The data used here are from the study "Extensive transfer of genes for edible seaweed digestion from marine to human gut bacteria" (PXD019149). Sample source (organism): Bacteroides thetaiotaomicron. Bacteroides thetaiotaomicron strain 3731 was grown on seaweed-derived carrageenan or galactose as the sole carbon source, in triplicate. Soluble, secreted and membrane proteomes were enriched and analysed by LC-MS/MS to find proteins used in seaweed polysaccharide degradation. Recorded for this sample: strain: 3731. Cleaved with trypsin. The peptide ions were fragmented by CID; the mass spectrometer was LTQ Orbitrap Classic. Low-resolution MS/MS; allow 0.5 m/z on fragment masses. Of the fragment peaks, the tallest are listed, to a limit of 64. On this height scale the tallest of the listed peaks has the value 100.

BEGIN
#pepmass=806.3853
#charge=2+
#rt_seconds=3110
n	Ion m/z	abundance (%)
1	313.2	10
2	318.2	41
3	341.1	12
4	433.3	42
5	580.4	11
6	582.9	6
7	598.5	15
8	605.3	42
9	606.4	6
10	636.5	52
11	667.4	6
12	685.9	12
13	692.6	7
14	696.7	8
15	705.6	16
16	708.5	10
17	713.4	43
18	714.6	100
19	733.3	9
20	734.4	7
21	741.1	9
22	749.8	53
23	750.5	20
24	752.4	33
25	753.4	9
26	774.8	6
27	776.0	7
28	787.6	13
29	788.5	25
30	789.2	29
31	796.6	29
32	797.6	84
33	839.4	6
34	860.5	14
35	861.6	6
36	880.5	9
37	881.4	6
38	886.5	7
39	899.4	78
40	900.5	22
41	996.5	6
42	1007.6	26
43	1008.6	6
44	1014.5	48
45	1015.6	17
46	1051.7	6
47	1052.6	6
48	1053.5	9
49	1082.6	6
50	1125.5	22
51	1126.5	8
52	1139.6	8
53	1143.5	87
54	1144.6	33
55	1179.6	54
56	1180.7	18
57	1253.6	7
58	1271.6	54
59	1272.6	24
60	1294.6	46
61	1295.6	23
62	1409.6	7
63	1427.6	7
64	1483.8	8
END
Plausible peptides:
#1 IAGVKEDFFGDN(deam)GGGK, 99%
Modified residues: deamidation on N12
Formula: C71H106N18O25
Monoisotopic mass: 1610.7577 Da
Share of listed intensity explained: 82%
Bond coverage: 12 of 15
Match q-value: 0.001
Precursor neutral mass: 1610.756 Da
Order taken from the database: G10-D11
Explained peaks: 714.6 y14(2+) | 1143.5 y11 | 797.6 parent-H2O(2+) | 899.4 y9 | 1271.6 y12 | 1179.6 b11 | 749.8 y15(2+) | 636.5 y12(2+) | 1014.5 y10 | 1294.6 b12 | 713.4 b7 | 433.3 y5 | 605.3 y7 | 318.2 y4 | 752.4 y8 | 1144.6 y11+i | 1007.6 b9 | 1272.6 y12+i | 1295.6 b12+i | 1125.5 y11-H2O | 900.5 y9+i | 1180.7 b11+i | 1015.6 y10+i | 598.5 b6 | 860.5 b8 | 341.1 b4 | 685.9 y13(2+) | 580.4 b6-H2O | 313.2 a4 | 733.3 b15(2+) | 753.4 y8+i | 1126.5 y11-H2O+i | 1253.6 y12-H2O | 1427.6 y14 | 1409.6 y14-H2O | 606.4 y7+i | 1008.6 b9+i | 861.6 b8+i | 996.5 y10-H2O